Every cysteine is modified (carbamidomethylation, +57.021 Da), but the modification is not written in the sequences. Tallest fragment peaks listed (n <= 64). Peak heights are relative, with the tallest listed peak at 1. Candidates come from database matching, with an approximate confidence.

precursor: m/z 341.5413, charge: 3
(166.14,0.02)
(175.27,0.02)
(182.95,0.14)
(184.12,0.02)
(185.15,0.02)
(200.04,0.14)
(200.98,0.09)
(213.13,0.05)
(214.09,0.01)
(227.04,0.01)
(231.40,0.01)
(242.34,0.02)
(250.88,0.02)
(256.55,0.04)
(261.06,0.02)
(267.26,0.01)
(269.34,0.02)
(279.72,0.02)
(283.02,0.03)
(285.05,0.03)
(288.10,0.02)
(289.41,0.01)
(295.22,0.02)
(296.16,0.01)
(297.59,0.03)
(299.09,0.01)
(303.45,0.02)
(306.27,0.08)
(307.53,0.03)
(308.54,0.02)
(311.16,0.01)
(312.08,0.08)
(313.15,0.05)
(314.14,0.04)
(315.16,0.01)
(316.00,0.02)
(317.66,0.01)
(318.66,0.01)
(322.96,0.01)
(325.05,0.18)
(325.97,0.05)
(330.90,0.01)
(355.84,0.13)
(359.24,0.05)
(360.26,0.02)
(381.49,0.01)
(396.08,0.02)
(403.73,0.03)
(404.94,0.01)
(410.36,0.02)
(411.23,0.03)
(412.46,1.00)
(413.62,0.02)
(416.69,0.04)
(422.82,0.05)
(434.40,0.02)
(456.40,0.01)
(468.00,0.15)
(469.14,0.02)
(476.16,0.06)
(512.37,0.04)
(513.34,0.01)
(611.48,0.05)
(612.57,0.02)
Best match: AQLVVTVHR
Certainty: very high, 99%
Other candidates: nothing close
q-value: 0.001
Protein: Zona pellucida sperm-binding protein 3 (ZP3, P79762)
Location: 61-69
Order taken from the database: A1-Q2, H8-R9
Assignments:
| m/z | ion |
|---|---|
| 182.95 | b2-NH3 |
| 200.04 | b2 |
| 306.27 | y5 2+ |
| 312.08 | y2 |
| 355.84 | y6 2+ |
| 411.23 | y3 |
| 412.46 | y7 2+ |
| 512.37 | y4 |
| 513.34 | y4 isotope |
| 611.48 | y5 |
| 612.57 | y5 isotope |

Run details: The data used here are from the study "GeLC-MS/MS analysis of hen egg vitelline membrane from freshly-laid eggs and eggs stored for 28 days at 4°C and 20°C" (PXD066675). Derived from Gallus gallus. Recorded for this sample: strain: Lohmann Tradition laying hens; material: egg vitelline membrane; time: 28 days storage; treatment: storage at 20 °C. The proteins underwent trypsin digestion. MS used: LTQ Orbitrap Velos. Fragment m/z values are accurate only to about 0.5.